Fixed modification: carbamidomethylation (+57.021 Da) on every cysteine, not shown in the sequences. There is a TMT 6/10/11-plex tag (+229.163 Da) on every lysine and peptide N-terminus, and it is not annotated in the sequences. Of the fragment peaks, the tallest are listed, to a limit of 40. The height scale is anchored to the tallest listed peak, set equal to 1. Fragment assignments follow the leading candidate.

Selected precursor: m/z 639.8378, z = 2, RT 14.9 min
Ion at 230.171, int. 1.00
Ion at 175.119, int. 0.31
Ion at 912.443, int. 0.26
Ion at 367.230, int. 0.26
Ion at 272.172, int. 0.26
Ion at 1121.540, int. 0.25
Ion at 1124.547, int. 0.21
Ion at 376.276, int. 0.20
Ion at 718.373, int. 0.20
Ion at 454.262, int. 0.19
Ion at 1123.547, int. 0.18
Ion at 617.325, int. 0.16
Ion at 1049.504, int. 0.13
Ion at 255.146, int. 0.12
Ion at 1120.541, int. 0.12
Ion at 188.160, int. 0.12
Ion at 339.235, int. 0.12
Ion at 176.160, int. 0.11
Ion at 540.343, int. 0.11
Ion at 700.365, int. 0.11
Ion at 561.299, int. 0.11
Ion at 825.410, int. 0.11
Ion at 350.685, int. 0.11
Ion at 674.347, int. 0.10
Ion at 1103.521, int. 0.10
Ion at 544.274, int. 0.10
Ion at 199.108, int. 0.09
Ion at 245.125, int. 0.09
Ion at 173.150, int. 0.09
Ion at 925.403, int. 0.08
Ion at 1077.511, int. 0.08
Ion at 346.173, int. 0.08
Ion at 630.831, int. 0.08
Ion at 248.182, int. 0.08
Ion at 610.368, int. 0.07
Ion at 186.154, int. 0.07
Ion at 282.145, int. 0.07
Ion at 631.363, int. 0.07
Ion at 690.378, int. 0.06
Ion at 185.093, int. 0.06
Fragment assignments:
230.171,tag ion
175.119,y1
912.443,y8
367.230,b1
718.373,b4
454.262,b2
617.325,b3
339.235,a1
700.365,b4-H2O
561.299,y5
825.410,y7
350.685,b4-H2O++
544.274,y5-NH3
245.125,y2-NH3
346.173,y3-NH3
630.831,parent-H2O++
690.378,a4
Top hit: HSYTPTTSR (99%)
Mods: only the fixed ones; Chemical formula: C52[13C]4H88N15[15N]O18; Precursor error: +3.4 ppm; Cleavages seen: 5 of 8; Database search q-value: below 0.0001; From protein: Actin-binding LIM protein 1 (Ablim1, Q8K4G5); Species: Mus musculus; Measured neutral mass: 1277.661 Da; Order not shown by the fragments: P5-S8

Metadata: Organism: Mus musculus. Sample conditions: material: spinal cord, Triton X-100 insoluble fraction; extract: 0.5% Triton X-100 insoluble fraction. Digestion: trypsin. Spectrometer: Orbitrap Fusion Lumos.